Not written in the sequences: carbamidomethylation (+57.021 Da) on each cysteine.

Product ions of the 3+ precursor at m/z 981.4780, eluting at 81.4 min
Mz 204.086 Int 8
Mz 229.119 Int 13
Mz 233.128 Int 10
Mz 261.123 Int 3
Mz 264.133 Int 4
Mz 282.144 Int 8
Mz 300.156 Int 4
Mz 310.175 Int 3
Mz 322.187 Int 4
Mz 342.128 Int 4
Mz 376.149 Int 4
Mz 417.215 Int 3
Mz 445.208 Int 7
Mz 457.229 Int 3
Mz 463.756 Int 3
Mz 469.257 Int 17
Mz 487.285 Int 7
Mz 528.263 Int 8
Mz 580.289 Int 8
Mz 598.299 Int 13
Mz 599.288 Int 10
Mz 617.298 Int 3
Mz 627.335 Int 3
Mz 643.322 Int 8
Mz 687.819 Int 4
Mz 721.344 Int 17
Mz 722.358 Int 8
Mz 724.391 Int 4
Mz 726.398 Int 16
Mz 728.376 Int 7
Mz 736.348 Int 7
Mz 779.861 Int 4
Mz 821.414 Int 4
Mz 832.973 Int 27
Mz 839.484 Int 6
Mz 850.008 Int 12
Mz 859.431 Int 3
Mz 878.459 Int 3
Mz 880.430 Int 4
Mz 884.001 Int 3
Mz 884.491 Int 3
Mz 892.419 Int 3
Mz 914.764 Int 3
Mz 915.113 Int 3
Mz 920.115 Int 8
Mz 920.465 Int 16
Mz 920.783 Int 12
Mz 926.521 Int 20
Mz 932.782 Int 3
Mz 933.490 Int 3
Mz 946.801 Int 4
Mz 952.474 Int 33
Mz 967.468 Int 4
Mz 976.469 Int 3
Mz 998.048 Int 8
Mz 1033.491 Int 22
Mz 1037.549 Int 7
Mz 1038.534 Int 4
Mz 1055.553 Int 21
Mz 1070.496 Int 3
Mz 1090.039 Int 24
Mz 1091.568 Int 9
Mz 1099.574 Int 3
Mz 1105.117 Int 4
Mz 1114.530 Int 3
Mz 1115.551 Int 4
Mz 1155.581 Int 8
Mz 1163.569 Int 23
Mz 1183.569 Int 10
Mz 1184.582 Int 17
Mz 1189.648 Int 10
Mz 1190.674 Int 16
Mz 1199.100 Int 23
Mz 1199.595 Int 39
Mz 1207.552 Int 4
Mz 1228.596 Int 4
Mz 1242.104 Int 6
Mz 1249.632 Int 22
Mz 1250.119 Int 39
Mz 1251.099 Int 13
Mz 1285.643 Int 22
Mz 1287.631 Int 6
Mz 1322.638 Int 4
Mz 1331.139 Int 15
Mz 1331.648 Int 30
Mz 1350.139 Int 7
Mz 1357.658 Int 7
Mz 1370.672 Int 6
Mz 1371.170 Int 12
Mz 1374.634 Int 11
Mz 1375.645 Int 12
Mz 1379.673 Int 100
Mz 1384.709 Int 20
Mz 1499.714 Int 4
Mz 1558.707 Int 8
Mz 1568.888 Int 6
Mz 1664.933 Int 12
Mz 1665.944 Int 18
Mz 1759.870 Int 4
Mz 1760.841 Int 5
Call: no confident match
Measured neutral mass: 2941.412 Da

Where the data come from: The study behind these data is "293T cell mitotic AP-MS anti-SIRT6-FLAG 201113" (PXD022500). Sample species: Homo sapiens. Sample details: strain: HEK293T; material: cells; treatment: paclitaxel (mitotic arrest); time: mitosis; medium: DMEM with 10% fetal bovine serum; extract: anti-FLAG immunoprecipitation, in-gel digest. Proteolysis: trypsin. Instrument: Q Exactive HF (fragmentation by HCD).